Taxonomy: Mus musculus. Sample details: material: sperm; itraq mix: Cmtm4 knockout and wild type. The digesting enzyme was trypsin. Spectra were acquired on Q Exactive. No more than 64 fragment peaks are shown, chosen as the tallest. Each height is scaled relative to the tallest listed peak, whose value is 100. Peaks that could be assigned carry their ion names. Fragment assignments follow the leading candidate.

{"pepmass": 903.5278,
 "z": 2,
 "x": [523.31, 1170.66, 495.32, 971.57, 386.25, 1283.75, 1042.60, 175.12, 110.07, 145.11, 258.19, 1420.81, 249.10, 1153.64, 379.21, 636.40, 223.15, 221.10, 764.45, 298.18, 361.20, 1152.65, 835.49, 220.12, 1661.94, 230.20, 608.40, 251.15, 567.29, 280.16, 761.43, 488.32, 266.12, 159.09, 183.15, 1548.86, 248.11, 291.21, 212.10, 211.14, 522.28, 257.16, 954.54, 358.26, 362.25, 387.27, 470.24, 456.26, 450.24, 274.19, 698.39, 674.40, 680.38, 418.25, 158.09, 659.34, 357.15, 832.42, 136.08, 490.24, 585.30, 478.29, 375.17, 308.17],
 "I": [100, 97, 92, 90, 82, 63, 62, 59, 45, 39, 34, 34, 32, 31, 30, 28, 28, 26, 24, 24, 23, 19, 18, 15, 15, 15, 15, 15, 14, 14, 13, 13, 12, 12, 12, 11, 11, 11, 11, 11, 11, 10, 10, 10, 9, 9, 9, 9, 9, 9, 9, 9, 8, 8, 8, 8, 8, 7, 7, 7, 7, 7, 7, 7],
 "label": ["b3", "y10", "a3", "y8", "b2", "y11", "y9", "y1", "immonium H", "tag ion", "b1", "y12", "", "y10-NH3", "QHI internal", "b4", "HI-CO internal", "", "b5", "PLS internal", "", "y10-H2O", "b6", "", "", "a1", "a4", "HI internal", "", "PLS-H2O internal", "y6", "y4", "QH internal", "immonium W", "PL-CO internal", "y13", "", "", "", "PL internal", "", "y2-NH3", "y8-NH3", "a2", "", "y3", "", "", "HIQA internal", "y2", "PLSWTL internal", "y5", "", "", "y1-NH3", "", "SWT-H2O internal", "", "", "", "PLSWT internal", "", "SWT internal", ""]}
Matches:
1. (itraq4)-LQHIQAPLSWTLVR (confidence 0.99)
Modified residues: an iTRAQ 4-plex tag on the N-terminus
Chemical formula: C81[13C]3H136N23[15N]O20
Monoisotopic mass: 1805.0434 Da
Precursor mass error: -1.3 ppm
Intensity explained: 83%
Cleavages seen: 12 of 13
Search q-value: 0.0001
Precursor neutral mass: 1805.041 Da